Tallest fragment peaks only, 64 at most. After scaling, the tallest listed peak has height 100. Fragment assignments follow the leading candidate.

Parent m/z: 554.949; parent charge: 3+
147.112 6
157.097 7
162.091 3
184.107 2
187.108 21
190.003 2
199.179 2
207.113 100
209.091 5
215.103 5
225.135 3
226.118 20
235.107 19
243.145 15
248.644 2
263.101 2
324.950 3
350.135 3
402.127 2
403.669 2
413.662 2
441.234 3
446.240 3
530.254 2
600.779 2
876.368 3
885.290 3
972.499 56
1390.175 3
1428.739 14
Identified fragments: 147.112 is y1 +K | 972.499 is y9 | 1428.739 is y13 | 235.107 is b2 +SF | 350.135 is b3 +D | 207.113 is a2 | 187.108 is int. DV-CO | 215.103 is int. DV | 243.145 is int. NK | 263.101 is int. FD
Likeliest peptide: SFDVNKPGSEVENLK [fairly high, 90%]
Calculated mass: 1661.8261 Da
Backbone bonds with an ion: 4 of 14
Source protein: protein-synthesizing GTPase (eif-2gamma, Q95XR0)
Species: Caenorhabditis elegans
Precursor neutral mass: 1661.825 Da
Residues whose order the peaks leave open: S1-F2, V4-K6, P7-L14

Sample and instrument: In terms of species, the sample is from Caenorhabditis elegans. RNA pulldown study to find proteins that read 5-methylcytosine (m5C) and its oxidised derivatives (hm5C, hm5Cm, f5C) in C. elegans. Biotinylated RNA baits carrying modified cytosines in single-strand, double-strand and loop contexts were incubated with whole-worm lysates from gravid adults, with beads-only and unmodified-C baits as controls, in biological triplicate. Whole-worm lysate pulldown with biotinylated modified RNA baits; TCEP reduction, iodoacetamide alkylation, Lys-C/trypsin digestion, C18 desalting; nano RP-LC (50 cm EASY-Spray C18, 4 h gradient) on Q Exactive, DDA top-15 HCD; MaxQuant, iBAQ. Sample details: material: whole worm lysate, RNA bait pulldown; time: gravid adult; medium: NGM plates with E. coli HB101. Peptides were produced with trypsin as the protease. The mass spectrometer used for acquisition was Q Exactive. These are deconvoluted peaks, so an ion of higher charge, the precursor included, can appear at its 1+ m/z.